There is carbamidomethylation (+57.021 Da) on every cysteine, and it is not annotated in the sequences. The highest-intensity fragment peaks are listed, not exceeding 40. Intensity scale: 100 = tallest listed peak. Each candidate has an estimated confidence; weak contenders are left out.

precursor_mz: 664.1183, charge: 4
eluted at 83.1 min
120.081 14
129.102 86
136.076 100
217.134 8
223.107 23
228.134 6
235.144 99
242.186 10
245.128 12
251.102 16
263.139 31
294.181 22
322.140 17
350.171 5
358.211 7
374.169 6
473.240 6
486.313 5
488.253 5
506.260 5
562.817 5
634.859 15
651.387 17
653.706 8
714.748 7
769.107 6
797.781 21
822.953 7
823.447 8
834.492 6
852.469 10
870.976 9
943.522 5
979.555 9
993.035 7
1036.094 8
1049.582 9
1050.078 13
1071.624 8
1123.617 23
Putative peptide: VYSYALALKHANAKPFEVPFLKF [90%]
PTMs: none
Share of listed intensity explained: 66%
Bonds covered: 6 of 22
Protein: ADP-sugar pyrophosphatase (NUDT5, Q9UKK9)
Protein's organism: Homo sapiens
Matched peaks: 136.076 -> Imm-Y, 235.144 -> a2, 263.139 -> b2, 223.107 -> int YS-CO, 1123.617 -> y9, 294.181 -> y2, 797.781 -> y21³⁺, 322.140 -> int SYA, 651.387 -> y5, 251.102 -> int YS, 120.081 -> Imm-F, 245.128 -> b2-H2O, 242.186 -> int LK, 823.447 -> y14²⁺ 13C, 993.035 -> b18-H2O²⁺, 358.211 -> int PFL, 822.953 -> y14²⁺, 473.240 -> int PFEV, 374.169 -> int PFE, 350.171 -> b3

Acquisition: Organism: Homo sapiens. Experimental condition: strain: Jurkat; extract: K-GG peptide immunoprecipitation; method: SILAC triple labelling (light/medium/heavy), basic reversed-phase fractionation; fraction: basic reversed-phase fraction 6. These are HCD spectra.